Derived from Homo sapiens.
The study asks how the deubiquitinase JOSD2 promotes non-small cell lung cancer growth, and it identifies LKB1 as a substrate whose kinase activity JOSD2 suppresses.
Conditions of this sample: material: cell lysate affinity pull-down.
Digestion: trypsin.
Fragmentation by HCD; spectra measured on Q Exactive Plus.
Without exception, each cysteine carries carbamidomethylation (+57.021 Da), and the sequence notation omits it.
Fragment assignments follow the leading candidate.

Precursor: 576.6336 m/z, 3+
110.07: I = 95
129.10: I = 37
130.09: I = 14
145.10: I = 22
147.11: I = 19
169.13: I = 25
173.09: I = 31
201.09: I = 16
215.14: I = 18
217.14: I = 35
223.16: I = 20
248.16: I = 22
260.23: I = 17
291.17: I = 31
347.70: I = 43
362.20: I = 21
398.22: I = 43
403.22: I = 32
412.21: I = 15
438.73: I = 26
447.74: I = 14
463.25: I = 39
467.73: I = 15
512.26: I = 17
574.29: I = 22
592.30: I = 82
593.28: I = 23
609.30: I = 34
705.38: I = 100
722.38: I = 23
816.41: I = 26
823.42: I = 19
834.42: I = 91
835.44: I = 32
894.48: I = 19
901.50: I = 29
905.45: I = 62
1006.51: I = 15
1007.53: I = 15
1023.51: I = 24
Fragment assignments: imm. H 110.07, y1-H2O+ 129.10, y1-NH3+ 130.09, y1+ 147.11, y4-NH3++ 173.09, int AE 201.09, int LT 215.14, y3+ 291.17, y4+ 362.20, b7-H2O++ 403.22, b7++ 412.21, b8-H2O++ 438.73, b8++ 447.74, y5+ 463.25, b9++ 512.26, y6+ 592.30, b5+ 609.30, y7+ 705.38, b6+ 722.38, y8-H2O+ 816.41, b7+ 823.42, y8+ 834.42, b8+ 894.48, y9+ 905.45, y10+ 1006.51, b9+ 1023.51
Hits:
1. HKIDDLTAELETAGSK - high
Modified residues: none
Calculated monoisotopic mass: 1726.8737 Da
Precursor error: +3.0 ppm
Matched intensity: 72%
Bonds covered: 10 of 15
Source protein: Ankyrin repeat domain-containing protein 26 (ANKRD26, Q9UPS8)
Protein positions: 1404-1419
Protein's organism: Homo sapiens